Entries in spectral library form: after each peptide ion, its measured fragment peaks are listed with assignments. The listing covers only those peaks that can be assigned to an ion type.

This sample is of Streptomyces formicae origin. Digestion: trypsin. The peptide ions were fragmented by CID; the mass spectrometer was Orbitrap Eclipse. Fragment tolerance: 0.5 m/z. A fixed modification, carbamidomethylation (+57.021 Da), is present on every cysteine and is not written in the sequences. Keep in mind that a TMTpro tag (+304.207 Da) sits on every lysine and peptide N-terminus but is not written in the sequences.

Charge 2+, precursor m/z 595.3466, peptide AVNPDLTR
175.1/4 <y1>;259.0/4 <y2-NH3>;376.2/17 <b1>;389.2/90 <y3>;475.4/18 <b2>;586.3/33 <precursor-H2O++>;589.3/20 <b3>;601.3/6 <y5>;715.3/7 <y6>;801.5/100 <b5>;
802.5/5 <b5 13C>;814.4/12 <y7>;815.3/5 <y7 13C>;914.5/11 <b6>;1015.6/17 <b7>
Confidence in the match: secure

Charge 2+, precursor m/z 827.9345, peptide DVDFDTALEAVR
345.2/18 <y3>;420.2/46 <b1>;519.3/13 <b2>;587.3/6 <y5>;634.3/79 <b3>;759.5/100 <y7>;760.3/10 <y7 13C>;781.4/10 <b4>;819.0/34 <precursor-H2O++>;874.3/9 <y8>;
896.4/89 <b5>;1021.5/84 <y9>;1022.5/9 <y9 13C>;1050.5/13 <b7-H2O>;1068.5/16 <b7>;1136.6/22 <y10>;1181.6/14 <b8>;1235.6/95 <y11>;1236.5/14 <y11 13C>;1310.6/37 <b9>;
1311.6/6 <b9 13C>;1381.6/11 <b10>;1480.7/22 <b11>;1481.7/5 <b11 13C>
Confidence in the match: secure

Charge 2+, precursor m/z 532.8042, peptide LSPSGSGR
175.1/7 <y1>;376.2/3 <y4>;390.3/4 <a1>;418.3/22 <b1>;505.3/18 <b2>;506.4/7 <b2 13C>;523.8/100 <precursor-H2O++>;560.2/10 <y6>;647.3/26 <y7>;648.2/2 <y7 13C>;
689.3/6 <b4>;746.4/5 <b5>;833.4/14 <b6>;890.5/28 <b7>;891.5/3 <b7 13C>
Confidence in the match: secure